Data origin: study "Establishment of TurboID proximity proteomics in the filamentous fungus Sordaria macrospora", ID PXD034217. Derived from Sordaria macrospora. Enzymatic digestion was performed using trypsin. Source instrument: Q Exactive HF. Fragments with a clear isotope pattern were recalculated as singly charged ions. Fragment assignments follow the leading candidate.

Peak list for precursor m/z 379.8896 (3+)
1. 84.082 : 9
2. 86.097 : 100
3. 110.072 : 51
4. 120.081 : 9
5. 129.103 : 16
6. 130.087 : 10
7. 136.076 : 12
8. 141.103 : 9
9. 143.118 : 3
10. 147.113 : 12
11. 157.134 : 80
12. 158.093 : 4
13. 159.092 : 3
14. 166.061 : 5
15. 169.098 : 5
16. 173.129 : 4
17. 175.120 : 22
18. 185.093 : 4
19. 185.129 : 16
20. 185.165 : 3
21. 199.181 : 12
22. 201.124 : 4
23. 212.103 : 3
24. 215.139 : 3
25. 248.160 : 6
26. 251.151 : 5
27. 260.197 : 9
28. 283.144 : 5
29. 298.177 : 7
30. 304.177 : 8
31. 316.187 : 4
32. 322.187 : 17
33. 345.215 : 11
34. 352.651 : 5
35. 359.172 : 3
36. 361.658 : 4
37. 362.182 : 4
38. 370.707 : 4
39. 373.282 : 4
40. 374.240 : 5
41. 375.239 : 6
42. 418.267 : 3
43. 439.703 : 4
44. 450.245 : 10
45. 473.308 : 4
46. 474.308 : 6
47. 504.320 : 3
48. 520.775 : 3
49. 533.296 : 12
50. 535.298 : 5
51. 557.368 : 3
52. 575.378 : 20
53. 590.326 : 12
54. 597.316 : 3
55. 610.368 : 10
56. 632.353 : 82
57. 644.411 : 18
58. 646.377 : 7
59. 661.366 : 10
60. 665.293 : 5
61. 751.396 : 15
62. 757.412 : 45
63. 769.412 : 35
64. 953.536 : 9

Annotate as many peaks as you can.
175.120 (y1), 535.298 (y4), 632.353 (y5), 769.412 (y6), 953.536 (y8), 185.129 (b2), 158.093 (y1-NH3), 157.134 (a2), 212.103 (internal-PN), 251.151 (internal-IH), 322.187 (internal-AIH), 359.172 (internal-PNF), 86.097 (immonium L/I), 110.072 (immonium H), 120.081 (immonium F)

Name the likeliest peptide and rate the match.
ALAIHPNFVR
Match confidence: 95%

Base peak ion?
m/z 86.097 is identified as immonium L/I, representing the immonium ion of leucine or isoleucine.

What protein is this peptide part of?
Peroxisomal targeting signal receptor (SMACR_00490, A0A8S8ZX72), residues 526 to 535.